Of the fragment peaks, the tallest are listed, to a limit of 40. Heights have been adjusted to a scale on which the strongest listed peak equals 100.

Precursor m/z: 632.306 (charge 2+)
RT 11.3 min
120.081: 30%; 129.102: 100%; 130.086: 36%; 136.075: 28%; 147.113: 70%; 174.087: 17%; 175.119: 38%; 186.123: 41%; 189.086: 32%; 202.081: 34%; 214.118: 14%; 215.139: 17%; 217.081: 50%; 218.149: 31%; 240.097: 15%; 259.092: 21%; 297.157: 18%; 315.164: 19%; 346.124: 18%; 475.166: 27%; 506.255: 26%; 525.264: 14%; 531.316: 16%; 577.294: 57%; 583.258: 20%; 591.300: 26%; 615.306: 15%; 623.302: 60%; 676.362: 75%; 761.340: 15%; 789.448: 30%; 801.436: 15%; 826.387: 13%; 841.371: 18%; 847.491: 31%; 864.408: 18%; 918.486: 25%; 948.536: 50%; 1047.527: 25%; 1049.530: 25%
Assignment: SEEEIVASQGSK (confidence 99%)
PTMs: none; Chemical formula: C51H86N14O23; Theoretical neutral mass: 1262.5990 Da; Matched intensity: 53%; Cleavages seen: 7 of 11; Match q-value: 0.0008; Residues whose order the peaks leave open: S1-E2, S8-S11
Peak labels:
129.102 y1-H2O
130.086 y1-NH3
147.113 y1
189.086 a2
217.081 b2
259.092 internal EE
346.124 b3
475.166 b4
506.255 y5
577.294 y6
623.302 p-H2O^2
676.362 y7
789.448 y8
918.486 y9
1047.527 y10

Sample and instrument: enzyme=trypsin. Fragmentation technique: HCD.